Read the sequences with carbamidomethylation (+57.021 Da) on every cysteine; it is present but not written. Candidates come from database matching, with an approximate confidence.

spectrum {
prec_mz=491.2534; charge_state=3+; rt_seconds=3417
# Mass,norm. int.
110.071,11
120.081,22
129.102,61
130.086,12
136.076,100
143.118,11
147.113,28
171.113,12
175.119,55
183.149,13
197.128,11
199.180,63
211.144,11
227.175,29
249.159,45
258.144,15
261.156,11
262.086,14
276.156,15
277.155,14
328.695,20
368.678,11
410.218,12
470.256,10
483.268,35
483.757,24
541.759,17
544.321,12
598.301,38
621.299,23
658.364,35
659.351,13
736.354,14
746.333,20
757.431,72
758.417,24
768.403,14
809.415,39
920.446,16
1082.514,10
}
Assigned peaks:
136.076: imm Y
129.102: y(1)-H2O
249.159: a(2)
809.415: y(6)
598.301: y(10)^2
147.113: y(1)
541.759: y(9)^2
258.144: y(2)-H2O
276.156: y(2)
277.155: b(2)
130.086: y(1)-NH3
1082.514: y(9)
Hits: {"YLLGTDVRYDEK": 0.90}
Theoretical neutral mass: 1470.7355 Da
Error: +2.0 ppm
Explained intensity: 39%
Bond coverage: 5 of 11
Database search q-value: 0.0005
Residues the ladder does not order: Y1-L2, G4-D6, V7-D10

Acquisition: The proteins were cleaved with trypsin. MS2 spectra: HCD, acquired on Orbitrap Exploris 480.